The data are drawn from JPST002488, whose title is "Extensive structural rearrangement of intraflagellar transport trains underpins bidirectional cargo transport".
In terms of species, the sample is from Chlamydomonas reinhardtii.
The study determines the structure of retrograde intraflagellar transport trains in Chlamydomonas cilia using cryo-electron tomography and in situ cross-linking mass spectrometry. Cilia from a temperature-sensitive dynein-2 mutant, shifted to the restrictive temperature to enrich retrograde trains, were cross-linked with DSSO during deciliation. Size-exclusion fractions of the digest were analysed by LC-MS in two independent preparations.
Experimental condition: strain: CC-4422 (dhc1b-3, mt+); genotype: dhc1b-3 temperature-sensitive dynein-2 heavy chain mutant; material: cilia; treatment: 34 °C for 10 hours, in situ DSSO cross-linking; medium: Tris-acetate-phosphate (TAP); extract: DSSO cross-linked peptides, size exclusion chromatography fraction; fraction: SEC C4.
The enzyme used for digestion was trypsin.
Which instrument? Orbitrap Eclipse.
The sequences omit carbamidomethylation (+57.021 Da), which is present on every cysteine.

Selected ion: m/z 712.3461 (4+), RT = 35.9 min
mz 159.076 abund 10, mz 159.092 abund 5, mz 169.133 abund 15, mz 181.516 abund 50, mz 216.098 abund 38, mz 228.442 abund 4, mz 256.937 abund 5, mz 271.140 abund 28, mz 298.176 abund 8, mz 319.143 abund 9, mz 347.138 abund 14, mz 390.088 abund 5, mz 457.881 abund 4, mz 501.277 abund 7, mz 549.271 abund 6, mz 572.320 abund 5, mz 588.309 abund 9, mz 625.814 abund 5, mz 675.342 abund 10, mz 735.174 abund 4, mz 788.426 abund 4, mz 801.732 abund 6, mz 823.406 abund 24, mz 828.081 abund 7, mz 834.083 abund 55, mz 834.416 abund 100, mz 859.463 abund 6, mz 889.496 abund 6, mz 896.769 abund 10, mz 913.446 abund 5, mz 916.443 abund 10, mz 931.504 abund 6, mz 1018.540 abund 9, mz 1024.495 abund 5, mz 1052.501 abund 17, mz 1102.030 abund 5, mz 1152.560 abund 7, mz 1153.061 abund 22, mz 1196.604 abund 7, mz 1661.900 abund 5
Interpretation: SAGMPVTVGNTWPSHQHEAALSSPTAGR
Confidence: almost certain
Mods: none
Calculated mass: 2845.3566 Da
Error: -0.4 ppm
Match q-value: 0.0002
Species: Chlamydomonas reinhardtii
Order not shown by the fragments: S1-A2, G9-T11, P13-Q16, H17-A19, P24-R28
Assignments: 501.277 is y5; 588.309 is y6; 675.342 is y7; 788.426 is y8; 859.463 is y9; 1196.604 is y12; 823.406 is y16++; 549.271 is y16+++; 916.443 is y17++; 1052.501 is y20++; 1102.030 is y21++; 1152.560 is y22++; 801.732 is y23+++; 834.083 is y24+++; 896.769 is y26+++; 159.076 is b2; 216.098 is b3; 347.138 is b4; 319.143 is a4; 271.140 is internal VGN; 298.176 is internal PVT; 159.092 is immonium W; 834.416 is y24+++ isotope